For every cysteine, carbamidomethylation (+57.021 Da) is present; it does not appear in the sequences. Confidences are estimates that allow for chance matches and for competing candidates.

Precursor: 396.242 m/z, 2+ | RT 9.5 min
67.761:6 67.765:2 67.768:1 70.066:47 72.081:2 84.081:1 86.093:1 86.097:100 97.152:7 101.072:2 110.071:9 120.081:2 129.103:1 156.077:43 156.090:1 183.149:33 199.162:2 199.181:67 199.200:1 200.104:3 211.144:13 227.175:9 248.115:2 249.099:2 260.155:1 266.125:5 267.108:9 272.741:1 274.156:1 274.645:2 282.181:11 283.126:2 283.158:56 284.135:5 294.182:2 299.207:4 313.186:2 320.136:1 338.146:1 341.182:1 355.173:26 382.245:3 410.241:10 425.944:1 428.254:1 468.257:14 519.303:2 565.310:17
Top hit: LIPIAQH, probability 0.95
Elemental formula: C37H62N10O9; Explained intensity: 90%; Neutral mass: 790.469 Da
Peak annotations:
70.066: immonium P
86.097: immonium L/I
101.072: immonium Q
110.071: immonium H
156.077: y1
183.149: IP-CO internal
199.181: a2
200.104: AQ internal
211.144: IP internal
227.175: b2
266.125: y2-H2O
267.108: y2-NH3
274.645: y5-NH3 2+
282.181: PIA internal
283.158: y5 2+
284.135: y2
313.186: IAQ internal
338.146: y3-NH3
355.173: y3
410.241: PIAQ internal
468.257: y4
565.310: y5

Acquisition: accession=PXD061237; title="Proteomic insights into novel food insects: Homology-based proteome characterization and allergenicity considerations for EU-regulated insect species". Conditions of this sample: material: dried whole insect powder. Proteolytic enzyme: trypsin. What were the spectra measured on? Q Exactive HF.